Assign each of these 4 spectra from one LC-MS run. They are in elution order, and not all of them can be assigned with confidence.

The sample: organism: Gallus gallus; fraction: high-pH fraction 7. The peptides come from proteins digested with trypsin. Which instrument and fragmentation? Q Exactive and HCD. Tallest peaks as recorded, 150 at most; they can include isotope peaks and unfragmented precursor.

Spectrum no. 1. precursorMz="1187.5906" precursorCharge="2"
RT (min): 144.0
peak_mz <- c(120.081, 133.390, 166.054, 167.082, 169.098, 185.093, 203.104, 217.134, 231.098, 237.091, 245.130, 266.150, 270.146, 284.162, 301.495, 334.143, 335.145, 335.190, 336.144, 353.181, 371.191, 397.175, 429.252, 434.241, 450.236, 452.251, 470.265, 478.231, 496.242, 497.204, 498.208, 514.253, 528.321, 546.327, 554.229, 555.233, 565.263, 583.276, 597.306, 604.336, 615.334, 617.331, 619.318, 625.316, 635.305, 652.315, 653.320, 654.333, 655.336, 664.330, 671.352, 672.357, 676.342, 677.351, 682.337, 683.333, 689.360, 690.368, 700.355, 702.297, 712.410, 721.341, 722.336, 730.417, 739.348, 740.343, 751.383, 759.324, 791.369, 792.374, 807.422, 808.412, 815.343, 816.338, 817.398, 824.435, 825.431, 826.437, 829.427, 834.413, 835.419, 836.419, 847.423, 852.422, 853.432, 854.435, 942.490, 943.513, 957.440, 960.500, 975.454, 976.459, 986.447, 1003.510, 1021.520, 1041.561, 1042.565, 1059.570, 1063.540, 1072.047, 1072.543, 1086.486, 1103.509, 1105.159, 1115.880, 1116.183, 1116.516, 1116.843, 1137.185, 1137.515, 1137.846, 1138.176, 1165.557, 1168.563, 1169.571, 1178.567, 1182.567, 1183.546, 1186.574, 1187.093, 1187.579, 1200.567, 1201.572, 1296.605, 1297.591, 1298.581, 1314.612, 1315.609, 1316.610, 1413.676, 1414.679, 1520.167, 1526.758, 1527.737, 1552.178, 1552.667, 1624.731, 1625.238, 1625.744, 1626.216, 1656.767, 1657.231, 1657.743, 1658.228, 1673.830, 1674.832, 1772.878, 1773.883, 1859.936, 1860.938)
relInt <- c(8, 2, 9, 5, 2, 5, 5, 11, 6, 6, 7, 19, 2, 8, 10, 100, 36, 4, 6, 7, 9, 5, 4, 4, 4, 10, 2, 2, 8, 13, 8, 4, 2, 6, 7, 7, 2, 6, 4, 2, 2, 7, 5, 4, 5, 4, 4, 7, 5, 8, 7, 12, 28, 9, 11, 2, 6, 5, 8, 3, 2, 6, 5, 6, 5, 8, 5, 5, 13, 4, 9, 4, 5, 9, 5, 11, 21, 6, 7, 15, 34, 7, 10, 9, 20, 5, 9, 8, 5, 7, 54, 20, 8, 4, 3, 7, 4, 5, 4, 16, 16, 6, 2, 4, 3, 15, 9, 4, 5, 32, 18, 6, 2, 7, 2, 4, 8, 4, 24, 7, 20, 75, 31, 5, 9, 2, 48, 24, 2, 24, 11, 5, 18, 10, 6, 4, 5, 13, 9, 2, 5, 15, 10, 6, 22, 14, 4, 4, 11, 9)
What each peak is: 335.190 y3; 619.318 y5; 676.342 y6; 791.369 y7; 975.454 y9; 1103.509 y10; 1200.567 y11; 1314.612 y12; 1413.676 y13; 1526.758 y14; 1673.830 y15; 1772.878 y16; 1859.936 y17; 1072.047 y20^2; 231.098 b2; 514.253 b5; 700.355 b7; 847.423 b8; 960.500 b9; 1059.570 b10; 957.440 y9-18; 1086.486 y10-17; 1182.567 y11-18; 1183.546 y11-17; 1296.605 y12-18; 1297.591 y12-17; 1063.540 y20-17^2; 397.175 b4-18; 496.242 b5-18; 583.276 b6-18; 682.337 b7-18; 942.490 b9-18; 1041.561 b10-18; 203.104 a2; 672.357 a7; 1178.567 p-17^2; 1187.093 p^2; 266.150 PSV-18 internal; 284.162 PSV internal; 371.191 PSVS internal; 470.265 PSVSV internal; 617.331 PSVSVF internal; 120.081 immonium F; 677.351 y6 13C; 792.374 y7 13C; 976.459 y9 13C; 1042.565 b10-18 13C; 1072.543 y20^2 13C; 1201.572 y11 13C; 1315.609 y12 13C; 1316.610 y12 13C2; 1414.679 y13 13C; 1674.832 y15 13C; 1773.883 y16 13C; 1860.938 y17 13C
Peptide: TEPSVSVFLVNPQPSN(deam)GHFSTK with an M+1 precursor
Confidence: 0.90
Modifications: deamidation on N16
Monoisotopic mass: 2372.1648 Da
Species: Gallus gallus
Observed mass: 2373.167 Da (M+1 peak)

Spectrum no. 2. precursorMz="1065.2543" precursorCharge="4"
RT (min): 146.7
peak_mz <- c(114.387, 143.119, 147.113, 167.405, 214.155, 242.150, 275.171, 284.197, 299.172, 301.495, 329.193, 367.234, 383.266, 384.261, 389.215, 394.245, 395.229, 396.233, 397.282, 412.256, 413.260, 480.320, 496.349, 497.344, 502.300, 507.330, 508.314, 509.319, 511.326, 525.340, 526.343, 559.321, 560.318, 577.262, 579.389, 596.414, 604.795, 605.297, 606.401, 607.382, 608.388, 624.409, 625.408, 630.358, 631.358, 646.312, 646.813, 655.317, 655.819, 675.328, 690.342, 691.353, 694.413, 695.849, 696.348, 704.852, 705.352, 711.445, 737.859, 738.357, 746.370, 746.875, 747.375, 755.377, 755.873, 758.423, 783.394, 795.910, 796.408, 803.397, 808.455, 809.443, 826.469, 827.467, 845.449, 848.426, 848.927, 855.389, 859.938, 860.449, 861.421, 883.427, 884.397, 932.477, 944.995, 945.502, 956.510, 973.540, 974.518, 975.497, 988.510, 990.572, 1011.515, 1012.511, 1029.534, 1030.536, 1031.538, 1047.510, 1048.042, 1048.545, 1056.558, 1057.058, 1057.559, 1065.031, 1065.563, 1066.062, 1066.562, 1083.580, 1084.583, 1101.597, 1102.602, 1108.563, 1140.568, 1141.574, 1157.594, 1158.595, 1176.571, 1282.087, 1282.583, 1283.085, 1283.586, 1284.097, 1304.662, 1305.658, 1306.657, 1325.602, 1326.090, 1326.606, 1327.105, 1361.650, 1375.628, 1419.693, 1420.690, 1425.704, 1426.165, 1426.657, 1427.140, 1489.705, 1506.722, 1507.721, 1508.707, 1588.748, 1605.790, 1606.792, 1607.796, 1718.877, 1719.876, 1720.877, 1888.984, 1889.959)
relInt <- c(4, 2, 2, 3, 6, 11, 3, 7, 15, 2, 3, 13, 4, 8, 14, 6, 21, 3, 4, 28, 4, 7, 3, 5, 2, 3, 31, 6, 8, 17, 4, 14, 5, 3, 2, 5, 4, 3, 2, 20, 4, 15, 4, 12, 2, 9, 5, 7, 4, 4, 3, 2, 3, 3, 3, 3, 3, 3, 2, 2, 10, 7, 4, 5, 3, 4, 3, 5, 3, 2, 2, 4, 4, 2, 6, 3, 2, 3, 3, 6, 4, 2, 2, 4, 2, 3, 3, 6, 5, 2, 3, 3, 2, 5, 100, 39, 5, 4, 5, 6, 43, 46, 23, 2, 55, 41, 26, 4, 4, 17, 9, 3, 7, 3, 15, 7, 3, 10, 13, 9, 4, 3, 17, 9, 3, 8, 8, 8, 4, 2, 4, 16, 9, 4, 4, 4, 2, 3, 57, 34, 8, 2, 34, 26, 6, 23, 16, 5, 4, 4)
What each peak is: 147.113 y1; 675.328 y6; 861.421 y7; 1176.571 y10; 1361.650 y12; 1282.087 y24^2; 1325.602 y25^2; 604.795 b11^2; 655.317 b12^2; 704.852 b13^2; 755.377 b14^2; 848.426 b16^2; 646.312 b12-18^2; 695.849 b13-18^2; 746.370 b14-18^2; 795.910 b15-18^2; 605.297 b11^2 13C; 646.813 b12-18^2 13C; 655.819 b12^2 13C; 696.348 b13-18^2 13C; 705.352 b13^2 13C; 746.875 b14-18^2 13C; 747.375 b14-18^2 13C2; 755.873 b14^2 13C; 796.408 b15-18^2 13C; 848.927 b16^2 13C; 1282.583 y24^2 13C; 1283.085 y24^2 13C2; 1283.586 y24^2 13C3
Peptide: TNHIGHTGYLNTVTVSPDGSLC(cam)ASGGK(cam)DGQAMLWDLNEGK
Confidence: 0.30
Observed mass: 4256.988 Da

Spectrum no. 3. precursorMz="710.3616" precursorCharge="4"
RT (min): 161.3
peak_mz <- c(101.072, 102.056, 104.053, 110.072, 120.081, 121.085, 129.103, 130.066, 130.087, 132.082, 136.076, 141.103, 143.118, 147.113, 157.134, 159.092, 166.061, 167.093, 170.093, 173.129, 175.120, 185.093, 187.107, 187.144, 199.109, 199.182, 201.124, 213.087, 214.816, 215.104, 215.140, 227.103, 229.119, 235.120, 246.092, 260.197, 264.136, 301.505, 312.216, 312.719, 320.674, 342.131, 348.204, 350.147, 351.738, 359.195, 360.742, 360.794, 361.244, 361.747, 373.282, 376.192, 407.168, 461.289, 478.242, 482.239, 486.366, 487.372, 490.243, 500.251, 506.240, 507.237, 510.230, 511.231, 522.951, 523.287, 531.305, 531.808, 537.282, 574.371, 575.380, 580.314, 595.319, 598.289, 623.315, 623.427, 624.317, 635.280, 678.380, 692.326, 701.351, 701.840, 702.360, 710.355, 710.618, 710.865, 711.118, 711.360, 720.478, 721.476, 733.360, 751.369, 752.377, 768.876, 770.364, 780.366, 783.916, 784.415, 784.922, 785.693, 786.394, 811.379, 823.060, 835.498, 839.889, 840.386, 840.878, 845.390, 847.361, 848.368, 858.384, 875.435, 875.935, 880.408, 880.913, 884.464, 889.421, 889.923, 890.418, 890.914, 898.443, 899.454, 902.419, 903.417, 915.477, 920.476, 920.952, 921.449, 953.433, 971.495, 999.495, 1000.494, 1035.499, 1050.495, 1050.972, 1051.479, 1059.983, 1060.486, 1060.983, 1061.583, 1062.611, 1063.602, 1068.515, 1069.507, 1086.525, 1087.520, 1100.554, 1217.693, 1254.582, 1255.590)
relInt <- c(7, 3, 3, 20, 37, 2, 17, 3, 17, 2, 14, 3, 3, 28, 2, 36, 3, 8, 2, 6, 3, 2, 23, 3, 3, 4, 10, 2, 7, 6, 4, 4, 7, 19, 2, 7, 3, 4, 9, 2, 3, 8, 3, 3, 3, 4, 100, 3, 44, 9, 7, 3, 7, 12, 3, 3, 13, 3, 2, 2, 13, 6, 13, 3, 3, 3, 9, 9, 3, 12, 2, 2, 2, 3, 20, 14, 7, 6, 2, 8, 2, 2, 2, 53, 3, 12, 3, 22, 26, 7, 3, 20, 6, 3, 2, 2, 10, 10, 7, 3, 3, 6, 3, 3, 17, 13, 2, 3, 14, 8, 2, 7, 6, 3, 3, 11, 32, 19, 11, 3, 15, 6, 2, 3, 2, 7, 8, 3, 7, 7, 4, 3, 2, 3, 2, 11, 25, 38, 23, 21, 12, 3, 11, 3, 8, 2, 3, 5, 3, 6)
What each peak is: 147.113 y1; 260.197 y2; 373.282 y3; 187.144 y3^2; 486.366 y4; 623.427 y5; 312.216 y5^2; 720.478 y6; 360.742 y6^2; 835.498 y7; 531.305 y9^2; 1217.693 y11; 783.916 y14^2; 522.951 y14^3; 920.476 y16^2; 215.104 b2; 510.230 b4; 623.315 b5; 751.369 b6; 376.192 b6^2; 898.443 b7; 999.495 b8; 500.251 b8^2; 1086.525 b9; 811.379 b13^2; 839.889 b14^2; 889.421 b15^2; 1059.983 b18^2; 129.103 y1-18; 130.087 y1-17; 733.360 b6-18; 1068.515 b9-18; 1254.582 b10-18; 1255.590 b10-17; 880.408 b15-18^2; 1050.972 b18-18^2; 1051.479 b18-17^2; 187.107 a2; 482.239 a4; 595.319 a5; 971.495 a8; 173.129 VT-28 internal; 185.093 PD-28 internal; 199.109 PE-28 internal; 201.124 VT internal; 213.087 PD internal; 227.103 PE internal; 235.120 PH internal; 342.131 PED internal; 348.204 PHL internal; 350.147 PDH internal; 407.168 PDHG internal; 461.289 PHLL internal; 506.240 PDHGV internal; 537.282 TH(cam)IQ internal; 574.371 PHLLL internal; 101.072 immonium Q; 102.056 immonium E; 110.072 immonium H; 120.081 immonium F; 159.092 immonium W; 121.085 immonium F 13C; 312.719 y5^2 13C; 361.244 y6^2 13C; 361.747 y6^2 13C2; 487.372 y4 13C; 511.231 b4 13C; 523.287 y14^3 13C; 531.808 y9^2 13C; 624.317 b5 13C; 721.476 y6 13C; 752.377 b6 13C; 784.415 y14^2 13C; 784.922 y14^2 13C2; 840.386 b14^2 13C; 880.913 b15-18^2 13C; 889.923 b15^2 13C; 890.418 b15^2 13C2; 890.914 b15^2 13C3; 899.454 b7 13C; 1000.494 b8 13C; 1060.486 b18^2 13C; 1060.983 b18^2 13C2; 1087.520 b9 13C
Peptide: DVTH(cam)IQFTSWPDHGVPEDPHLLLK
Confidence: 0.70
Observed mass: 2837.417 Da

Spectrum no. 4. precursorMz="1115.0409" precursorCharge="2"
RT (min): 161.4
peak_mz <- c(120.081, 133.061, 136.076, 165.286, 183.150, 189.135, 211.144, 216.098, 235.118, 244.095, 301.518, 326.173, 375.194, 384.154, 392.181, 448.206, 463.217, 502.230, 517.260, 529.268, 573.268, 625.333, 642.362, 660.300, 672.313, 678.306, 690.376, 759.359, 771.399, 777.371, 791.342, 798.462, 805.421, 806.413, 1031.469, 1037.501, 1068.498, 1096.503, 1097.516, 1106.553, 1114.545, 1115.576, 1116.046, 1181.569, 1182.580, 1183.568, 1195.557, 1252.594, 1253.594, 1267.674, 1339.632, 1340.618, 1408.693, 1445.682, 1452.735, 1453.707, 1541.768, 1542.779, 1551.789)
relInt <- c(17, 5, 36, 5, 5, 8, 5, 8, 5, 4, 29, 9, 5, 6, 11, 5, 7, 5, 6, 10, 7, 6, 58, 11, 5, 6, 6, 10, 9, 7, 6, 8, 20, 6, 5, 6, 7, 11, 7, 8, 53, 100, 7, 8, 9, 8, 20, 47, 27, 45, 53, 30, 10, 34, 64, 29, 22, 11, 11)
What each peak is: 189.135 y1; 375.194 y3; 642.362 y6; 805.421 y7; 1037.501 y9; 1195.557 y11; 1252.594 y12; 1339.632 y13; 1452.735 y14; 1551.789 y15; 392.181 b3; 463.217 b4; 678.306 b6; 777.371 b7; 625.333 y6-17; 660.300 b6-18; 759.359 b7-18; 1106.553 p-17^2; 216.098 NT internal; 136.076 immonium Y; 1253.594 y12 13C
Peptide: DLYANTVLSGGTTMYPGIADR(me)
Confidence: 0.40
Lower-ranked matches: DLYANTVLSGGTTMYPGLADR(me) 0.40; DLYANTVLSGGTTMYPGIAD(me)R 0.10
Observed mass: 2228.067 Da